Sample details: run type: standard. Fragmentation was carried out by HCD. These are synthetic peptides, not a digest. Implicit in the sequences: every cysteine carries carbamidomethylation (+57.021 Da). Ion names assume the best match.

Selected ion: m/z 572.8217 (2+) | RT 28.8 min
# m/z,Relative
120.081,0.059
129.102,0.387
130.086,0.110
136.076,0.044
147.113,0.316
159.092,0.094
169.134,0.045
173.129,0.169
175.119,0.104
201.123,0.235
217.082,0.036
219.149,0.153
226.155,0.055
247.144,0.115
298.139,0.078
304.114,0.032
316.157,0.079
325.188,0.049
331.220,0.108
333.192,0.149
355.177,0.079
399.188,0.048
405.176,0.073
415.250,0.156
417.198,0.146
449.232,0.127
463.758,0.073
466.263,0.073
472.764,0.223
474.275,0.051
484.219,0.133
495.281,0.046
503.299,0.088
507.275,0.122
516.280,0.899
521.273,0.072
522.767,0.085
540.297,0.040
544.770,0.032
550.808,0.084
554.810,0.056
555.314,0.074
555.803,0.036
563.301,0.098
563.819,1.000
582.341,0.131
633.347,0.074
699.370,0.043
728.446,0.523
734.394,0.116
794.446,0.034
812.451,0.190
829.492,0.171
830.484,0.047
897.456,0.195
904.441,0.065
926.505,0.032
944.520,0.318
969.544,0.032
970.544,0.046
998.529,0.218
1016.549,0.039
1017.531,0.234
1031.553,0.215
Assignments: 563.819: prec-H2O 2+, 516.280: y_9 2+, 728.446: y_6, 129.102: y_1-H2O, 944.520: y_8, 147.113: y_1, 201.123: b_2, 472.764: y_8 2+, 998.529: b_9, 1031.553: y_9, 812.451: b_8, 829.492: y_7, 173.129: a_2, 415.250: y_7 2+, 333.192: y_2, 417.198: b_4, 582.341: int. PKGLW, 507.275: y_9-H2O 2+, 130.086: y_1-NH3, 159.092: immonium W, 503.299: y_4, 298.139: b_3-H2O, 463.758: y_8-H2O 2+, 226.155: int. PK, 399.188: b_4-H2O, 699.370: b_7, 217.082: int. DT, 794.446: b_8-H2O, 926.505: y_8-H2O, 304.114: int. SDT
Peptide: LSDTPKGLWK
Est. probability: 99%
Alternative assignments: none close
Precursor error: +0.0 ppm
Precursor neutral mass: 1143.629 Da
Residues whose order the peaks leave open: P5-K6